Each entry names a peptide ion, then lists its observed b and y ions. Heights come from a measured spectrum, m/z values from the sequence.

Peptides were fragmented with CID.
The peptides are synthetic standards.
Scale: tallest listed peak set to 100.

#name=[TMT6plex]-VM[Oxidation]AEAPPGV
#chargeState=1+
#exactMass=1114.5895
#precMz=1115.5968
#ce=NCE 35
mass/charge  Relative intensity  Annotation
329.2386  1  b1
369.2133  4  y4
476.2740  2  b2
547.3112  3  b3
676.3537  31  b4
747.3909  100  b5
844.4436  8  b6
998.5178  3  b8

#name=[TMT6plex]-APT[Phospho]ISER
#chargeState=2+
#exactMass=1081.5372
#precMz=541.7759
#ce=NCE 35
mass/charge  Relative intensity  Annotation
175.1190  16  y1
301.2073  17  b1
304.1616  10  y2
343.1495  1  y5^2
391.1936  40  y3
504.2776  100  y4
579.2741  12  b3
685.2916  5  y5
692.3582  7  b4
779.3902  3  b5
782.3444  16  y6
908.4328  10  b6

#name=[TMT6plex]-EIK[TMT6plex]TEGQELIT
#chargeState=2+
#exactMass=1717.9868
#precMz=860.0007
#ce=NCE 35
mass/charge  Relative intensity  Annotation
359.2128  2  b1
472.2969  1  b2
530.3262  14  b5^2
558.8369  2  b6^2
622.8661  8  b7^2
687.3875  53  b8^2
743.9295  100  b9^2
789.3989  2  y7
800.4716  84  b10^2
829.5547  15  b3
930.6024  1  b4
1059.6450  5  b5
1116.6665  1  b6
1244.7251  1  b7
1247.7045  1  y9
1360.7885  2  y10
1373.7677  1  b8

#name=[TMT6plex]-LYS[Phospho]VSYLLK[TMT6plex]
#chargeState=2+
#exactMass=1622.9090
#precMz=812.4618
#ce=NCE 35
mass/charge  Relative intensity  Annotation
343.2543  16  b1
376.2757  28  y1
489.3598  23  y2
506.3176  20  b2
602.4438  21  y3
673.3160  4  b3
765.5072  31  y4
772.3844  100  b4
852.5392  47  y5
859.4164  2  b5
951.6076  57  y6
1022.4797  3  b6
1118.6060  7  y7
1135.5638  12  b7
1248.6478  16  b8
1281.6693  5  y8

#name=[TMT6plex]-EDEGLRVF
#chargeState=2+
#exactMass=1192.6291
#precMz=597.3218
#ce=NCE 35
mass/charge  Relative intensity  Annotation
265.1547  2  y2
359.2128  17  b1
360.7056  4  y6^2
421.2558  7  y3
465.2481  95  b6^2
474.2397  100  b2
514.7823  45  b7^2
534.3398  1  y4
591.3613  22  y5
603.2823  11  b3
660.3038  16  b4
720.4039  68  y6
773.3879  13  b5
835.4308  17  y7

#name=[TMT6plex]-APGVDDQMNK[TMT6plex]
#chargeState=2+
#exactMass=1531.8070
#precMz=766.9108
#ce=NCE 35
mass/charge  Relative intensity  Annotation
301.2073  33  b1
376.2757  17  y1
398.2601  4  b2
432.7260  3  y5^2
455.2816  3  b3
490.3187  28  y2
539.7737  3  y7^2
554.3500  9  b4
568.2844  2  y8^2
616.8108  57  y9^2
621.3591  10  y3
669.3769  38  b5
749.4177  87  y4
784.4039  43  b6
864.4446  40  y5
912.4624  3  b7
979.4716  12  y6
1043.5029  40  b8
1078.5400  8  y7
1135.5615  8  y8
1157.5459  10  b9
1232.6143  100  y9

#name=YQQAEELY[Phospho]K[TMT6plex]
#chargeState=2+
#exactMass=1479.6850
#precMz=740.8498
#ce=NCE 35
mass/charge  Relative intensity  Annotation
292.1292  17  b2
376.2757  36  y1
420.1878  14  b3
431.2197  4  y4^2
491.2249  14  b4
495.7410  1  y5^2
531.2595  2  y6^2
595.2888  24  y7^2
619.3054  76  y2
620.2675  54  b5
659.3181  6  y8^2
732.3895  100  y3
749.3101  4  b6
861.4321  10  y4
862.3941  23  b7
990.4747  23  y5
1061.5117  40  y6
1105.4238  13  b8
1189.5703  4  y7

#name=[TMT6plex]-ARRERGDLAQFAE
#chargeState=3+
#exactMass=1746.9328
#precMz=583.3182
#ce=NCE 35
mass/charge  Relative intensity  Annotation
219.0975  12  y2
301.2073  7  b1
307.2084  100  b3^2
366.1660  5  y3
371.7297  7  b4^2
449.7803  40  b5^2
457.3084  17  b2
478.2910  24  b6^2
494.2245  21  y4
503.7513  10  y9^2
535.8044  60  b7^2
565.2617  45  y5
568.2725  36  y10^2
592.3465  7  b8^2
613.4095  17  b3
627.8651  12  b9^2
646.3231  5  y11^2
678.3457  19  y6
691.8943  71  b10^2
724.3737  5  y12^2
742.4521  12  b4
765.4285  62  b11^2
793.3727  10  y7
800.9471  45  b12^2
1006.4952  5  y9
1135.5378  5  y10

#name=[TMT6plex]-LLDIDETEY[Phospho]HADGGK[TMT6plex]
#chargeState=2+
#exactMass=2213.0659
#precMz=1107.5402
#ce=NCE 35
mass/charge  Relative intensity  Annotation
343.2543  9  b1
376.2757  11  y1
433.2972  4  y2
456.3383  12  b2
490.3187  78  y3
571.3653  81  b3
605.3456  12  y4
643.7844  2  y9^2
676.3827  14  y5
684.4493  16  b4
765.8192  2  y11^2
769.8525  2  b10^2
799.4763  100  b5
805.3710  2  b11^2
813.4417  22  y6
822.3612  3  y12^2
862.8845  5  b12^2
879.8747  3  y13^2
891.3953  2  b13^2
919.9060  25  b14^2
928.5189  26  b6
936.4167  9  y14^2
1029.5665  34  b7
1056.4713  20  y7
1158.6091  18  b8
1185.5139  3  y8
1286.5615  15  y9
1401.6388  9  b9
1415.6041  15  y10
1530.6311  14  y11
1538.6978  6  b10
1609.7349  4  b11
1643.7152  24  y12
1724.7617  41  b12
1758.7421  9  y13
1781.7832  2  b13
1838.8047  5  b14
1871.8262  3  y14

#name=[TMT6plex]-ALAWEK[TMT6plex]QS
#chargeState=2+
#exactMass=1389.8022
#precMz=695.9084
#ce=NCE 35
mass/charge  Relative intensity  Annotation
301.2073  20  b1
414.2914  24  b2
485.3285  29  b3
489.2663  1  y6^2
545.8083  19  y7^2
579.3578  40  b6^2
591.3663  43  y3
643.3871  100  b7^2
671.4078  12  b4
720.4089  15  y4
800.4504  23  b5
906.4882  30  y5
977.5254  27  y6
1090.6094  18  y7
1157.7083  1  b6

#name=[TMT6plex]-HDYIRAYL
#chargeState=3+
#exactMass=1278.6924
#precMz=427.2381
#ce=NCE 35
mass/charge  Relative intensity  Annotation
132.1019  6  y1
184.1182  7  b1^2
241.6317  24  b2^2
295.1652  4  y2
323.1633  21  b3^2
366.2024  10  y3
367.2291  30  b1
379.7054  3  b4^2
399.7291  5  y6^2
457.2425  12  y7^2
482.2561  31  b2
493.2745  21  b6^2
522.3035  30  y4
574.8062  100  b7^2
635.3875  49  y5
645.3194  11  b3
798.4509  12  y6
913.4778  2  y7
914.5046  1  b5

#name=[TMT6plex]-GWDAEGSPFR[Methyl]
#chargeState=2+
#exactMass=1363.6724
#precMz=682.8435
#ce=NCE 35
mass/charge  Relative intensity  Annotation
287.1917  5  b1
433.2558  6  y3
446.7116  1  y8^2
473.2710  7  b2
520.2878  3  y4
577.3093  35  y5
588.2979  100  b3
659.3350  12  b4
706.3519  4  y6
777.3890  86  y7
788.3776  32  b5
845.3991  8  b6
892.4159  10  y8
932.4312  25  b7
1029.4839  1  b8
1078.4952  5  y9
1176.5522  15  b9

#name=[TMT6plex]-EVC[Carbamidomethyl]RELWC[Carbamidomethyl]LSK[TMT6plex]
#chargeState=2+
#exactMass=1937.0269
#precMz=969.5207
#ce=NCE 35
mass/charge  Relative intensity  Annotation
359.2128  10  b1
376.2757  19  y1
458.2812  10  b2
463.3078  23  y2
576.3918  15  y3
601.8131  2  b7^2
618.3119  5  b3
660.8684  5  y8^2
681.8284  9  b8^2
736.4225  33  y4
738.3705  4  b9^2
740.8837  6  y9^2
774.4130  10  b4
781.8865  9  b10^2
790.4180  100  y10^2
903.4556  21  b5
922.5018  31  y5
1016.5396  15  b6
1035.5858  23  y6
1164.6284  17  y7
1202.6189  24  b7
1320.7296  4  y8
1362.6495  3  b8
1475.7336  19  b9
1480.7603  6  y9
1562.7657  24  b10
1579.8286  9  y10

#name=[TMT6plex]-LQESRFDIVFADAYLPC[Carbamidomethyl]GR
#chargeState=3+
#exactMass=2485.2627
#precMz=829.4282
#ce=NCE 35
mass/charge  Relative intensity  Annotation
343.2543  8  b1
422.2479  7  b5^2
471.3128  9  b2
489.2238  25  y4
495.7821  3  b6^2
553.2956  100  b7^2
585.2740  2  y10^2
600.3555  38  b3
602.3079  17  y5
609.8376  26  b8^2
659.3718  40  b9^2
687.3875  4  b4
732.9061  26  b10^2
748.8638  1  y13^2
765.3712  20  y6
768.4246  37  b11^2
836.4083  55  y7
843.4886  1  b5
861.4567  40  b13^2
900.4485  1  y15^2
942.9883  33  b14^2
943.9645  75  y16^2
951.4353  18  y8
990.5570  2  b6
999.5303  33  b15^2
1008.4858  3  y17^2
1022.4724  16  y9
1048.0568  2  b16^2
1072.5151  11  y18^2
1105.5840  3  b7
1128.0720  3  b17^2
1156.5828  3  b18^2
1169.5408  18  y10
1218.6680  3  b8
1268.6093  9  y11
1317.7365  5  b9
1381.6932  23  y12
1496.7202  3  y13
1643.7887  1  y14